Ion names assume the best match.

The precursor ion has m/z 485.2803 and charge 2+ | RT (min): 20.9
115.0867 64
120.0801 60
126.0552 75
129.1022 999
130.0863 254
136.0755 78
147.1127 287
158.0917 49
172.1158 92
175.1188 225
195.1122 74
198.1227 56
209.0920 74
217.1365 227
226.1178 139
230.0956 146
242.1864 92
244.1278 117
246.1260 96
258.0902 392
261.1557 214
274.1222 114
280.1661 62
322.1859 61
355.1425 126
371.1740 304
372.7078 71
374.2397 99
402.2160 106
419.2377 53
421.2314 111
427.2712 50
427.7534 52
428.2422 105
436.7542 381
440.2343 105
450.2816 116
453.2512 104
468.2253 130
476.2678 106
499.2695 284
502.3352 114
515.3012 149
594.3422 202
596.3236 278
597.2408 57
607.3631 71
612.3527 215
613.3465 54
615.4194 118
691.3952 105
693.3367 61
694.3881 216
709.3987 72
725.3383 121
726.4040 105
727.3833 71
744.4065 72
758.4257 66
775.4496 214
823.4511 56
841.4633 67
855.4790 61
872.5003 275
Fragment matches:
147.1127 → y1 +K
261.1557 → y2 +N
374.2397 → y3 +I
502.3352 → y4 +K
615.4194 → y5 +L
775.4496 → y6 +C(cam)
872.5003 → y7 +P
436.7542 → y7^2
195.1122 → b2 +PP
355.1425 → b3 +C(cam)
468.2253 → b4 +L
596.3236 → b5 +K
709.3987 → b6 +I
823.4511 → b7 +N
129.1022 → y1-H2O
130.0863 → y1-NH3
244.1278 → y2-NH3
758.4257 → y6-NH3
855.4790 → y7-NH3
428.2422 → y7-NH3^2
691.3952 → b6-H2O
440.2343 → a4
371.1740 → internal PC(cam)L
402.2160 → internal C(cam)LK
499.2695 → internal PC(cam)LK
515.3012 → internal C(cam)LKI
612.3527 → internal PC(cam)LKI
Ranking:
1. PPC(cam)LKINK: 99%
Mods: carbamidomethylation on C3 | Chemical formula: C43H76N12O11S | Order not fixed by the main ion series: none

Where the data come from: The sample: run type: standard. Which fragmentation method? HCD. Source: synthetic peptides.